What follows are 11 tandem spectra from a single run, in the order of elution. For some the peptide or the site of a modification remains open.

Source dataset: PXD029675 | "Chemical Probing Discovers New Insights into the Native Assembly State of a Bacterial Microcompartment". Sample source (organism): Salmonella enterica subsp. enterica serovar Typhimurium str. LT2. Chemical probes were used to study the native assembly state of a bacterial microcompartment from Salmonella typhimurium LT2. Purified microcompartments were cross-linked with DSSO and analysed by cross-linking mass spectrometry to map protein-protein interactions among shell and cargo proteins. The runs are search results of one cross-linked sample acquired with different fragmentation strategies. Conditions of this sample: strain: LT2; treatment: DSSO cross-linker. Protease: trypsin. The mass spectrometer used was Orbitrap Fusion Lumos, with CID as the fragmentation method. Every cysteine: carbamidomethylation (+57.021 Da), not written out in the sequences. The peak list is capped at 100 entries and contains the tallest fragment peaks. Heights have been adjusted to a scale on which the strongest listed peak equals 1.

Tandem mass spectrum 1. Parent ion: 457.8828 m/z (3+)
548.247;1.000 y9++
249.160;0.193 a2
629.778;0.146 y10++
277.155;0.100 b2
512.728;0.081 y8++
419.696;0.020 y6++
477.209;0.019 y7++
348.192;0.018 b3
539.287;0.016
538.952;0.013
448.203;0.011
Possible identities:
1. LYAADFSHEYR: 99%
PTMs: none | Monoisotopic mass: 1370.6255 Da | Matched intensity: 98% | Cleavages seen: 5 of 10 | Observed mass: 1370.627 Da

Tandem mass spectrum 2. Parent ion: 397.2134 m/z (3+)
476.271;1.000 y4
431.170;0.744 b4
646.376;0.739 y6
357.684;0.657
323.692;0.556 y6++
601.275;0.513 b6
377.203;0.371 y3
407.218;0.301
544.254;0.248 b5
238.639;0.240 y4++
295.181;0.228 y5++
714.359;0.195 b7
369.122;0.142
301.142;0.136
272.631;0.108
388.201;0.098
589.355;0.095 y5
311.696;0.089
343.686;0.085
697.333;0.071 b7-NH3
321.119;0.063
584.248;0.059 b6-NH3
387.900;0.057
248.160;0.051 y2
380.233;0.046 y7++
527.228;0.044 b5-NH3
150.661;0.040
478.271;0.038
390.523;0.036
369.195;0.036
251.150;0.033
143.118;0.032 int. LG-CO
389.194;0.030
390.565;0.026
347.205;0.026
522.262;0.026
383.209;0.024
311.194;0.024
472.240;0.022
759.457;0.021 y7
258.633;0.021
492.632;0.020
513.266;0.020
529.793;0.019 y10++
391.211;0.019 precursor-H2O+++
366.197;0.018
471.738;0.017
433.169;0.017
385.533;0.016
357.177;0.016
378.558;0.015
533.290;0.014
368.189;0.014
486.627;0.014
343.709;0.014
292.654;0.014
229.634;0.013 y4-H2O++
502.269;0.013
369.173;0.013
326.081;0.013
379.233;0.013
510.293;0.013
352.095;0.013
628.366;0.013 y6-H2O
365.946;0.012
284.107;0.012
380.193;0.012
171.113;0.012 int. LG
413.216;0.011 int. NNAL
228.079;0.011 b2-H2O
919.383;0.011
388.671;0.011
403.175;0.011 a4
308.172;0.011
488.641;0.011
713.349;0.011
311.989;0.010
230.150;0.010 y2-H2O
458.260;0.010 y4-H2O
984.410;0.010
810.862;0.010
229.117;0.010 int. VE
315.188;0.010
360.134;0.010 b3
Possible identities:
1. MNNALGLVETK: 99%
PTMs: none | Monoisotopic mass: 1188.6173 Da | Matched intensity: 68% | Cleavages seen: 8 of 10 | Observed mass: 1188.618 Da

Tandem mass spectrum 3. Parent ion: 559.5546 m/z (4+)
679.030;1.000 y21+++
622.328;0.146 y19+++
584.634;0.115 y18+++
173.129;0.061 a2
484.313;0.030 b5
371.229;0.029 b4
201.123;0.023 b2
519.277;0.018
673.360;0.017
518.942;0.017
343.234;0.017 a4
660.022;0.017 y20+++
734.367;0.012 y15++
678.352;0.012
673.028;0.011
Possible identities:
1. SIGILGARTGAGPHIMAADEAVK: 60%
Observed mass: 2234.189 Da

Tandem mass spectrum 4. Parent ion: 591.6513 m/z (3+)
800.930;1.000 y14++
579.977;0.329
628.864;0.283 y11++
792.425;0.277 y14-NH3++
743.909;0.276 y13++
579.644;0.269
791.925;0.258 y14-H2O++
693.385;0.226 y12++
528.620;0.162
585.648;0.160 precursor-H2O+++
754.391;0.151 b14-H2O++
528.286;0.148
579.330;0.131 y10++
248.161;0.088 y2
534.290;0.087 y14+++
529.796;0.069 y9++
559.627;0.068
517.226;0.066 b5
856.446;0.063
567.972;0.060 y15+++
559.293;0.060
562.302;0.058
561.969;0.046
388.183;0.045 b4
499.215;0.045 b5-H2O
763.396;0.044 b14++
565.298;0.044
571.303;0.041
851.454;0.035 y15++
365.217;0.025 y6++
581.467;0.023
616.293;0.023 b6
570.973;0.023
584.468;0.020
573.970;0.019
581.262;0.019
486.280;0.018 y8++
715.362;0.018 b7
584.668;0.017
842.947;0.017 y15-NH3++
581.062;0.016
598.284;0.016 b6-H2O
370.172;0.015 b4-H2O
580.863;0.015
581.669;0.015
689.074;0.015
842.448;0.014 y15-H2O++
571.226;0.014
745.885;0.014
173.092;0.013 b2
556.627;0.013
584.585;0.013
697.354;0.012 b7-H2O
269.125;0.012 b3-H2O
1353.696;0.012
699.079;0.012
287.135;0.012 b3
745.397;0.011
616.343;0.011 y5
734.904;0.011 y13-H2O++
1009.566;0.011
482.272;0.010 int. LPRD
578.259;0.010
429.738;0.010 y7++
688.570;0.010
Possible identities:
1. ATNTEVVSIELPRDTK: 99%
PTMs: none | Monoisotopic mass: 1771.9316 Da | Matched intensity: 69% | Cleavages seen: 12 of 15 | Observed mass: 1771.932 Da

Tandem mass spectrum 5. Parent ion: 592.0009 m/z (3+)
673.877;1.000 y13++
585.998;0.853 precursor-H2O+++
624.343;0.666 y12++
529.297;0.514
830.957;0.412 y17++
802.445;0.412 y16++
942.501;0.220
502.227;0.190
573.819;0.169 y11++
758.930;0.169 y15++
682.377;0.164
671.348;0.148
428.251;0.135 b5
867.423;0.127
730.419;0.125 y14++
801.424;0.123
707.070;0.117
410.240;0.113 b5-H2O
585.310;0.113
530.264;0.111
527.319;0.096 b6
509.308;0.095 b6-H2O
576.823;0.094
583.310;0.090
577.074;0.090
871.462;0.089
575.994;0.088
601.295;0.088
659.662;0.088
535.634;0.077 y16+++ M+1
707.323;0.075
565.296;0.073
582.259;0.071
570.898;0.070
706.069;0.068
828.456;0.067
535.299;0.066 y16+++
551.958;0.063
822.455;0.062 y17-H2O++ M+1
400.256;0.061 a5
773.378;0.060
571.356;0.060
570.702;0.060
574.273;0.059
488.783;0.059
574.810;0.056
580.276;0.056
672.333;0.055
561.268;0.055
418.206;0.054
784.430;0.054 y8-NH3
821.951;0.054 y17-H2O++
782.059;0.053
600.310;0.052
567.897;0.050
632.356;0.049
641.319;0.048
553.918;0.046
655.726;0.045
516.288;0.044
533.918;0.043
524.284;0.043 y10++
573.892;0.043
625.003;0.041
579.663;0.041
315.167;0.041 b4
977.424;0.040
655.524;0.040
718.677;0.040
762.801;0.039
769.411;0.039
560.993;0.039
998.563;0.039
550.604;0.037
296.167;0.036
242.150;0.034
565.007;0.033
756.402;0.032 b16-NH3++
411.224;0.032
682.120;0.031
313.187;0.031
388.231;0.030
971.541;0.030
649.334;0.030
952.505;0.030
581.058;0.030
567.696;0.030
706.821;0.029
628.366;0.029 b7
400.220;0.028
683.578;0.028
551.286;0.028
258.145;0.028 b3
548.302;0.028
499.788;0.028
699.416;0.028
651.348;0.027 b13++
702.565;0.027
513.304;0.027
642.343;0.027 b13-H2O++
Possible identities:
1. IGSGLVTVM[Oxidation]VRGDVGAVK: 99%
PTMs: oxidation on M9 | Monoisotopic mass: 1772.9819 Da | Matched intensity: 49% | Cleavages seen: 9 of 17 | Observed mass: 1772.981 Da

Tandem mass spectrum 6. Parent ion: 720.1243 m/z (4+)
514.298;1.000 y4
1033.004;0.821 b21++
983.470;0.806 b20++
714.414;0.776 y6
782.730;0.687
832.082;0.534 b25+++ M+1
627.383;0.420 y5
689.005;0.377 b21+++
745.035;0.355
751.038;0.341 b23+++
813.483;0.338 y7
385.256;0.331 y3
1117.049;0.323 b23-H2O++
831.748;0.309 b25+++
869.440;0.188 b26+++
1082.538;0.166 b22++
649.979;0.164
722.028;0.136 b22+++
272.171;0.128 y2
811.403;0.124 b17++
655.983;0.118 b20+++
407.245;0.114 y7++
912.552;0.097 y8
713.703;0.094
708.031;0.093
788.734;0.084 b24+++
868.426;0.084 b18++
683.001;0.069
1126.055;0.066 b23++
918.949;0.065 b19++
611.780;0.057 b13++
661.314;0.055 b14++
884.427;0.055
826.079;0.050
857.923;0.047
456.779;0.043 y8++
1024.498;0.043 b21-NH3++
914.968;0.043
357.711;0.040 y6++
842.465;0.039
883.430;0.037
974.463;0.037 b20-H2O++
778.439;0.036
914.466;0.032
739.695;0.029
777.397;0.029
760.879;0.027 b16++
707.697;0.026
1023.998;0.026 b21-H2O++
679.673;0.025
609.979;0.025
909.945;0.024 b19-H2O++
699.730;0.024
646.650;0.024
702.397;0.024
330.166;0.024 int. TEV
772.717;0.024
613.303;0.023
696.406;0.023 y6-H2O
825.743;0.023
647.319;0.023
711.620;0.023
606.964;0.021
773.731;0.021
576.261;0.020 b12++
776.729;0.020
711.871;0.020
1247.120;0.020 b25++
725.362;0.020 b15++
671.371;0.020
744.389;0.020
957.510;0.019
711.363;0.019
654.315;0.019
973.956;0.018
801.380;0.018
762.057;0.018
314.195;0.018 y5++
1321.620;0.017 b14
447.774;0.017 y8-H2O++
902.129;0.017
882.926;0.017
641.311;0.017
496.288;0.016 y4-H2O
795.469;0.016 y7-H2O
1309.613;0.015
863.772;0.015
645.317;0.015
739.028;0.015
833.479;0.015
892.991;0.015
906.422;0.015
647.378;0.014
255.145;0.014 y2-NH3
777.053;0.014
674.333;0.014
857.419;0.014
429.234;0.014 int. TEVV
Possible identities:
1. TGAGPHIMAADEAVKATNTEVVSIELPR: 99%
PTMs: none | Monoisotopic mass: 2876.4702 Da | Matched intensity: 76% | Cleavages seen: 15 of 27 | Observed mass: 2876.468 Da

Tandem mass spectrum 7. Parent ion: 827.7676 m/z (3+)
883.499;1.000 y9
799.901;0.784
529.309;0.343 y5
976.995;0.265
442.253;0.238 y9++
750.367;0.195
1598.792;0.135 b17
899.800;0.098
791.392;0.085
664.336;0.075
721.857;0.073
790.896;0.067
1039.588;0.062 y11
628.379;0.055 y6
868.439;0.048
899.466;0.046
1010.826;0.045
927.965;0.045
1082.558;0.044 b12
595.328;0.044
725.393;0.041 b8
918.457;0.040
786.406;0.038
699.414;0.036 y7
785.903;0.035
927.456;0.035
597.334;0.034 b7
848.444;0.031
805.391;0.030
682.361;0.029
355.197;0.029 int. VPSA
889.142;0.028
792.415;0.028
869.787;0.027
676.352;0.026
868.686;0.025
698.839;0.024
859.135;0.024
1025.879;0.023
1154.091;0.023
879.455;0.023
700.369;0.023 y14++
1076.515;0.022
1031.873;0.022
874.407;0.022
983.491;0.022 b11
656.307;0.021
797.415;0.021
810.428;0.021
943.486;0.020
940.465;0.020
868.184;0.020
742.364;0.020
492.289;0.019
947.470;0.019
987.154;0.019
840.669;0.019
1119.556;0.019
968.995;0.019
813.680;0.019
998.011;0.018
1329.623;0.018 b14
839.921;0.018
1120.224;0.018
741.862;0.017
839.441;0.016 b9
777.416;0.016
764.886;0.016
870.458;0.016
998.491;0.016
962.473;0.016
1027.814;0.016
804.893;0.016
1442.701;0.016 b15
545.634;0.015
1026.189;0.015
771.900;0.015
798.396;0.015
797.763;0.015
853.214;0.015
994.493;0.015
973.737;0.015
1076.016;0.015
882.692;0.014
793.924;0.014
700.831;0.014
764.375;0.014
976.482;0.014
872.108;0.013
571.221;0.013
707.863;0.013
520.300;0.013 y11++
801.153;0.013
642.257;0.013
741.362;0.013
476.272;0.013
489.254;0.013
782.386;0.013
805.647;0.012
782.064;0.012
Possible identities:
1. AAGVQGLQNGSVSCIGVPSAVPSGIR: 90%
PTMs: only the fixed ones | Monoisotopic mass: 2480.2806 Da | Matched intensity: 40% | Cleavages seen: 11 of 25 | Observed mass: 2480.281 Da

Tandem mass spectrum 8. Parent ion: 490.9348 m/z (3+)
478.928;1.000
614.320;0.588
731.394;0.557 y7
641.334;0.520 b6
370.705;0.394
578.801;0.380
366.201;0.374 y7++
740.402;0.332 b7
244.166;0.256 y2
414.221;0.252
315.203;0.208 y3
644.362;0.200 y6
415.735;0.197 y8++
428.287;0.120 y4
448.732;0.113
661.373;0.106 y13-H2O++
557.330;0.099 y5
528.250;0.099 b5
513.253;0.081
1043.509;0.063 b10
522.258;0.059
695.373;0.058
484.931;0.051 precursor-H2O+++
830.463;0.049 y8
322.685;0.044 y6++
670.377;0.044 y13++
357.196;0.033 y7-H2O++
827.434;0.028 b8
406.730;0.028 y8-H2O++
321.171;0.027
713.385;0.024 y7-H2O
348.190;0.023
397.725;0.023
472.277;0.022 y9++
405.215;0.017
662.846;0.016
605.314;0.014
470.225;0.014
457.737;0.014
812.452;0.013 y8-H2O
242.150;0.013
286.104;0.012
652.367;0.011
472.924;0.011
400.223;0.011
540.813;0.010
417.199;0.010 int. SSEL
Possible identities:
1. MPDALLVSSELAPK: 99%
PTMs: none | Monoisotopic mass: 1469.7800 Da | Matched intensity: 53% | Cleavages seen: 9 of 13 | Observed mass: 1469.783 Da

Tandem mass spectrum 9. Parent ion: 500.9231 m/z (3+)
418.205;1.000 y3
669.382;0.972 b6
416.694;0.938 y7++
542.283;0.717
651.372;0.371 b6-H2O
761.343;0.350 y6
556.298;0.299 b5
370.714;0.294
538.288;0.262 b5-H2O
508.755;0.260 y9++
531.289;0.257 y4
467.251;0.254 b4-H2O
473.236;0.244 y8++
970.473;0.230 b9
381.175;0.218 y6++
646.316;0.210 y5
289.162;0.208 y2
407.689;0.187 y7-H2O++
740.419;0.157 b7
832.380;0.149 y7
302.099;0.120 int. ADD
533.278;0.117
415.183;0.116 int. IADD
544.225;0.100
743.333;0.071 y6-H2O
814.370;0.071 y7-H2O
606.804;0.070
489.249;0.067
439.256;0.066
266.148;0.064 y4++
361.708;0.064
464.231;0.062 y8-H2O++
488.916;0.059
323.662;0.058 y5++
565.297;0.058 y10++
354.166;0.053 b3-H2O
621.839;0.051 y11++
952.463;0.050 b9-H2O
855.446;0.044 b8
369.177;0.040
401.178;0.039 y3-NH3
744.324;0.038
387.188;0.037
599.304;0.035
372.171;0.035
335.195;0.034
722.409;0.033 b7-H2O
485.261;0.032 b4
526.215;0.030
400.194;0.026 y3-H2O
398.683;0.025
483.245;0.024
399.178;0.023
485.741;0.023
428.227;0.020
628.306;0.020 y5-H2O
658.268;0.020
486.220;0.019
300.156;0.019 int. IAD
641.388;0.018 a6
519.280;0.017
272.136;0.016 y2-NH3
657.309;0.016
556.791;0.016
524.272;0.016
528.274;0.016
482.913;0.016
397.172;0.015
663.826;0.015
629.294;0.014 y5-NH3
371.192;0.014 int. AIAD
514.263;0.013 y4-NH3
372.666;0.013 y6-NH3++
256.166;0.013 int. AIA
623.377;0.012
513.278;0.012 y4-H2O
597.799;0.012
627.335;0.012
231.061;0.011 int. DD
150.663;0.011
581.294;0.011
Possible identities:
1. EELLAIADDLENR: 99%
PTMs: none | Monoisotopic mass: 1499.7468 Da | Matched intensity: 78% | Cleavages seen: 10 of 12 | Observed mass: 1499.747 Da

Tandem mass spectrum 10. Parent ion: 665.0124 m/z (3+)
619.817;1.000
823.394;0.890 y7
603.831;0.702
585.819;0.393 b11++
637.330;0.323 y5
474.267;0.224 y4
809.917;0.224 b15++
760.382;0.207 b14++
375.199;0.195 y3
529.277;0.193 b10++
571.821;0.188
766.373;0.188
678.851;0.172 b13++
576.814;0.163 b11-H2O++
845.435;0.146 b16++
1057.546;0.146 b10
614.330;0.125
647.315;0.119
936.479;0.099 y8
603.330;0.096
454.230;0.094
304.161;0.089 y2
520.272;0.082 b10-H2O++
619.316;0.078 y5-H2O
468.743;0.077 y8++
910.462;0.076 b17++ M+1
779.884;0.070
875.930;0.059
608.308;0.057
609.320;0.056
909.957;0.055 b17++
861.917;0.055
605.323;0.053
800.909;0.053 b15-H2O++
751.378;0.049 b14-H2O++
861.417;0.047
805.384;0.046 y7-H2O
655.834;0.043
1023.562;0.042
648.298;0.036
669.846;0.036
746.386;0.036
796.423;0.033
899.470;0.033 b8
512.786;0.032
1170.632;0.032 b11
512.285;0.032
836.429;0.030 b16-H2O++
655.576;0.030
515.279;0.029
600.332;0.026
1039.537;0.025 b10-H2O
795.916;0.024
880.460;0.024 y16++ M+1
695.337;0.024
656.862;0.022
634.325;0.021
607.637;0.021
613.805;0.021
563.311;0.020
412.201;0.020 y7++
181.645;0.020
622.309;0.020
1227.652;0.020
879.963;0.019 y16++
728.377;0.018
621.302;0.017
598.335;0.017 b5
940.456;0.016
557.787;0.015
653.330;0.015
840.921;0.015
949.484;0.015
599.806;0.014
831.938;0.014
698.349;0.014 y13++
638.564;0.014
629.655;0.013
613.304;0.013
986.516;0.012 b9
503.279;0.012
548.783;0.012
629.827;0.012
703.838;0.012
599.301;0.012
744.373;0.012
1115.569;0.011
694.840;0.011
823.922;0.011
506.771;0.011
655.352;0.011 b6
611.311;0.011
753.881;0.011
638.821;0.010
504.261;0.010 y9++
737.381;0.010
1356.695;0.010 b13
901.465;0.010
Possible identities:
1. FSIIHGPFSALADYVAER: 99%
PTMs: none | Monoisotopic mass: 1992.0105 Da | Matched intensity: 52% | Cleavages seen: 12 of 17 | Observed mass: 1992.015 Da

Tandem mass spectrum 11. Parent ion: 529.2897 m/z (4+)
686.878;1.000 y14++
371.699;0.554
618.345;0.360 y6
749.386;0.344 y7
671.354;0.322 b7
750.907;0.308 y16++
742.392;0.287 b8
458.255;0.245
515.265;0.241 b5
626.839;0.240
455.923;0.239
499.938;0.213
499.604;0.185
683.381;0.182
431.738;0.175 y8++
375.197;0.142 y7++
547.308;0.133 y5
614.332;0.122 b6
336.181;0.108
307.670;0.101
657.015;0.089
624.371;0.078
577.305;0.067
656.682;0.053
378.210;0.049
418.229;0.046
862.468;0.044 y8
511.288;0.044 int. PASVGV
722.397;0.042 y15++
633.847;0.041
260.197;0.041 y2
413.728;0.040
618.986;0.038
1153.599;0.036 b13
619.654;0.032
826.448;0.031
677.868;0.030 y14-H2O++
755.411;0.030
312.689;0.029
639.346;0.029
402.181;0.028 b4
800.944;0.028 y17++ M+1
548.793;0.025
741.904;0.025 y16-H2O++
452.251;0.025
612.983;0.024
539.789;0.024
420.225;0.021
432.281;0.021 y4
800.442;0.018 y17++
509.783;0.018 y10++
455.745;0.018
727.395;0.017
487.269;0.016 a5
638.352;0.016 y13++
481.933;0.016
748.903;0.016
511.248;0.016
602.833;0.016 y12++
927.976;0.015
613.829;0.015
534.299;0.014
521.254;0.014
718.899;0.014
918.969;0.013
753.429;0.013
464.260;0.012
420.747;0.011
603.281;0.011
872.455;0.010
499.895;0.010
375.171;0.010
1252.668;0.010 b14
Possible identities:
1. ACGIIVGAPASVGVLMADTALK: 99%
PTMs: only the fixed ones | Monoisotopic mass: 2113.1275 Da | Matched intensity: 56% | Cleavages seen: 15 of 21 | Observed mass: 2113.130 Da